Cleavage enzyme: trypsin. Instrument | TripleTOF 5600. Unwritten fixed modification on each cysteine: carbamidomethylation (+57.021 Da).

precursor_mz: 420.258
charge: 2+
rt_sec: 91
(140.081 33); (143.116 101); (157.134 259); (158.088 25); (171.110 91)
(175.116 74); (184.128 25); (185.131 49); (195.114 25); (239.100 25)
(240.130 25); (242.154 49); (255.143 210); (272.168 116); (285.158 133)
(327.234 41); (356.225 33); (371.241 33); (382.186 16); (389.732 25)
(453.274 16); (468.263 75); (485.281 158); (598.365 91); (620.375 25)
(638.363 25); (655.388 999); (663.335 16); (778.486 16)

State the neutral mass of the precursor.
(m/z − 1.00728) × 2 = 838.501 Da.

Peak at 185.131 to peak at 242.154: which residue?
For a gap of 57.023, the match is glycine (G), with residue mass 57.021.

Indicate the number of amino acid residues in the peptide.
The peptide has 8 residues.

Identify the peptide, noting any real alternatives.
{"AIGINVPR": "99%"}

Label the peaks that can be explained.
{"a2": 157.134, "y1": 175.116, "b2": 185.131, "b3": 242.154, "y2-NH3": 255.143, "y2": 272.168, "y3": 371.241, "y4-NH3": 468.263, "y4": 485.281, "y5": 598.365, "y6-NH3": 638.363, "y6": 655.388}

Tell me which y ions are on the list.
y1, y2, y3, y4, y5 and y6.

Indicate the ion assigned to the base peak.
At m/z 655.388 the ion is y6, which denotes the last 6 residues (GINVPR), charge 1+.